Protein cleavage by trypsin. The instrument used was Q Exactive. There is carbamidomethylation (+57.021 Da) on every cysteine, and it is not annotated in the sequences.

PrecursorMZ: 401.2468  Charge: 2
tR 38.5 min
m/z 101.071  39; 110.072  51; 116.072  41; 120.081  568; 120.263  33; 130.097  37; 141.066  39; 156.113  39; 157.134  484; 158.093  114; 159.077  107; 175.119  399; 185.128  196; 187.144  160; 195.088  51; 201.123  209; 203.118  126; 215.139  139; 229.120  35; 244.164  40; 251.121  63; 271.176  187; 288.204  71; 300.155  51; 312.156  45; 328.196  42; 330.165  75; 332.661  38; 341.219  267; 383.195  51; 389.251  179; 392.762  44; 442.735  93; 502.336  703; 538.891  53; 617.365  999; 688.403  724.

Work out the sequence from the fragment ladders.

The 2+ precursor at m/z 401.2468 corresponds to a neutral mass of 800.479 Da.

y ions: C-terminus first, starting mass water plus a proton (19.018):
y1 175.119: +156.101 = R
y2 288.204: +113.085 = L/I
y3 389.251: +101.047 = T
y4 502.336: +113.085 = L/I
y5 617.365: +115.029 = D
y6 688.403: +71.038 = A
The whole peptide (MH+) lies 113.08 above the last y ion, matching L/I

b series, read from the N-terminus, beginning at a proton (1.007):
b2 185.128: +184.121 = tentatively A + L/I, order unknown
b3 300.155: +115.027 = D

Answer: the peptide is LADITIR, with calculated mass 800.476 Da. These steps cannot tell L from I.

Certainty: firm
Peak assignments:
- 617.365: y5
- 688.403: y6
- 502.336: y4
- 157.134: a2
- 175.119: y1
- 201.123: internal DI-CO
- 185.128: b2
- 271.176: y2-NH3
- 389.251: y3
- 187.144: internal IT-CO
- 215.139: internal IT
- 158.093: y1-NH3
- 330.165: internal DIT
- 288.204: y2
- 300.155: b3
- 312.156: internal DIT-H2O
- 229.120: internal DI